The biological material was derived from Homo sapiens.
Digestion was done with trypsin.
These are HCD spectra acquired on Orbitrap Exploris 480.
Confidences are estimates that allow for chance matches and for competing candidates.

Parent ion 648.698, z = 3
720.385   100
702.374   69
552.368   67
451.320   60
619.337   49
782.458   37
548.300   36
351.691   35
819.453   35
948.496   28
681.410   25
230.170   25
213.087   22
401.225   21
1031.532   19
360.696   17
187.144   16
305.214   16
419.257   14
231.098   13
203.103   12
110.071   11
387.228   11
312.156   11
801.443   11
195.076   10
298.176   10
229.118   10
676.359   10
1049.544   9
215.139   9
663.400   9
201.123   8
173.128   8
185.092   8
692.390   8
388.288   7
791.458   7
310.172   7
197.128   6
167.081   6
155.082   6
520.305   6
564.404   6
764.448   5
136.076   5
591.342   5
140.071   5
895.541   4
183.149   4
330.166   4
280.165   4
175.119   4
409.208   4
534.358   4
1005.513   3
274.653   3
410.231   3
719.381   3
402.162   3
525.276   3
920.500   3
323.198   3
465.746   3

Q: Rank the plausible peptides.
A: [TMTpro]-NEATVETLTETK[TMTpro] - secure, 99%

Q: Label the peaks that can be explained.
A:
internal TV-CO: 173.128
internal TL-CO: 187.144
internal TL-H2O: 197.128
internal TV: 201.123
internal ET-CO: 203.103
internal ET-H2O: 213.087
internal TL: 215.139
internal VE: 229.118
internal ET: 231.098
intact tag: 305.214
internal TVE-H2O: 312.156
internal TVE: 330.166
b1: 419.257
y1: 451.320
a2: 520.305
y2-H2O: 534.358
b2: 548.300
y2: 552.368
a3: 591.342
b3: 619.337
y3-H2O: 663.400
y3: 681.410
a4: 692.390
b4-H2O: 702.374
b4: 720.385
y4-H2O: 764.448
y4: 782.458
a5: 791.458
b5-H2O: 801.443
b5: 819.453
y5: 895.541
a6: 920.500
b6: 948.496
b7-H2O: 1031.532
b7: 1049.544

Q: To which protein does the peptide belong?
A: ATP-dependent RNA helicase DDX24 (DDX24, Q9GZR7), residues 556 to 567.

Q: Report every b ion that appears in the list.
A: b1, b2, b3, b4, b5, b6 and b7.